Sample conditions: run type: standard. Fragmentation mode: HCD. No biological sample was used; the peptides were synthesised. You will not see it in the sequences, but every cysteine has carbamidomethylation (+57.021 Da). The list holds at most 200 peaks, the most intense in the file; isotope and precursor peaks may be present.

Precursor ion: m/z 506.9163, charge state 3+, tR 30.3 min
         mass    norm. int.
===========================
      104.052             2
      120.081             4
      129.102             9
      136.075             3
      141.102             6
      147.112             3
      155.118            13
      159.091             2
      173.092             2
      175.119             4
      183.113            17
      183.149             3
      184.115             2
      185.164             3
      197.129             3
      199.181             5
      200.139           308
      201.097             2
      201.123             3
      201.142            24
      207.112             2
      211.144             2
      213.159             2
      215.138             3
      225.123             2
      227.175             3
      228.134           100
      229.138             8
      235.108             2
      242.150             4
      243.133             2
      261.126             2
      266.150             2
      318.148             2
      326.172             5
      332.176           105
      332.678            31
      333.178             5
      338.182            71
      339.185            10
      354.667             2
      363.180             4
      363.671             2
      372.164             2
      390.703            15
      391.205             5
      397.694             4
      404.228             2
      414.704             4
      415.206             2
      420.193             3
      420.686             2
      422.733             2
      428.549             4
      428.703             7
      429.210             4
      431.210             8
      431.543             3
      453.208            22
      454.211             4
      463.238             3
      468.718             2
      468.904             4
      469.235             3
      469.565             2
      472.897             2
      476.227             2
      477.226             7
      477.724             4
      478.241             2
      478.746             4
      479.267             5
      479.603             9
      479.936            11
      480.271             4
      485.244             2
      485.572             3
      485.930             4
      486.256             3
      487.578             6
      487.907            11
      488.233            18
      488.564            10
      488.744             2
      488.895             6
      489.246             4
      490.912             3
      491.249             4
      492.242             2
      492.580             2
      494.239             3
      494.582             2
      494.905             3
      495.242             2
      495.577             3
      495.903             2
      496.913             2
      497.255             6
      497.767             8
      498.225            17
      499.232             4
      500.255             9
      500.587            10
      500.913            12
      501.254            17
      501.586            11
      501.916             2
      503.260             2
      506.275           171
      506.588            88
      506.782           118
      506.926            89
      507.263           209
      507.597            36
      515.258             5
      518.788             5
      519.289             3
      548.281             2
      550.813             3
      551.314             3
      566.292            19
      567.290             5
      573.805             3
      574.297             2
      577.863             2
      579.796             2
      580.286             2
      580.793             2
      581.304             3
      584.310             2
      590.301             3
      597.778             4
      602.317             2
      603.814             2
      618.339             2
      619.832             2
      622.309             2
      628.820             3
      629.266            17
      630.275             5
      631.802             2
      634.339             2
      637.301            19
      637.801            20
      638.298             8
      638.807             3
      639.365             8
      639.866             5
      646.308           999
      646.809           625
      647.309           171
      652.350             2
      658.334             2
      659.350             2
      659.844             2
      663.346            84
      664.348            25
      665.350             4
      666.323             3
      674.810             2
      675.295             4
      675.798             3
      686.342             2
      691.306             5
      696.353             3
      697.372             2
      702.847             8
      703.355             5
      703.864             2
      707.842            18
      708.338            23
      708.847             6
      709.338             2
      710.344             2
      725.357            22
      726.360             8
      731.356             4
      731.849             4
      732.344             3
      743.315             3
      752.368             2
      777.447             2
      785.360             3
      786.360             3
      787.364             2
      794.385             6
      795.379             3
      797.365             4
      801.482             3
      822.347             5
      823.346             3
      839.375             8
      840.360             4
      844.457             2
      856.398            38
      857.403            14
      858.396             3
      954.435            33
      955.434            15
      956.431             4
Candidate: NIPREDMPIDYR (0.99)
Formula: C65H103N19O21S
Calculated monoisotopic mass: 1517.7297 Da
Precursor mass error: -1.7 ppm
Cleavages seen: 9 of 11
Neutral mass: 1517.727 Da
Order taken from the database: R4-D6
Annotated peaks:
m/z 646.308: y10++
m/z 646.809: y10++ isotope
m/z 200.139: a2
m/z 647.309: y10++ 2nd isotope
m/z 332.176: y5++
m/z 228.134: b2
m/z 663.346: y5
m/z 338.182: y2
m/z 856.398: b7
m/z 332.678: y5++ isotope
m/z 664.348: y5 isotope
m/z 201.142: a2 isotope
m/z 725.357: b6
m/z 453.208: y3
m/z 637.801: y10-NH3++
m/z 637.301: y10-H2O++
m/z 566.292: y4
m/z 857.403: b7 isotope
m/z 500.913: precursor-H2O+++
m/z 339.185: y2 isotope
m/z 702.847: y11++
m/z 229.138: b2 isotope
m/z 839.375: b7-NH3
m/z 431.210: y10+++
m/z 638.298: y10-NH3++ isotope
m/z 726.360: b6 isotope
m/z 428.703: b7++
m/z 477.226: b8++
m/z 794.385: y6
m/z 326.172: int. PID
m/z 333.178: y5++ 2nd isotope
m/z 703.355: y11++ isotope
m/z 567.290: y4 isotope
m/z 454.211: y3 isotope
m/z 477.724: b8++ isotope
m/z 597.778: y9++
m/z 363.180: b6++
m/z 397.694: y6++
m/z 468.904: y11+++
m/z 175.119: y1
m/z 665.350: y5 2nd isotope
m/z 420.193: b7-NH3++
m/z 183.149: int. IP-CO
m/z 431.543: y10+++ isotope
m/z 469.235: y11+++ isotope
m/z 136.075: Y immonium
m/z 104.052: M immonium
m/z 211.144: int. IP
m/z 469.565: y11+++ 2nd isotope
m/z 354.667: b6-NH3++
m/z 468.718: b8-NH3++
m/z 548.281: y4-H2O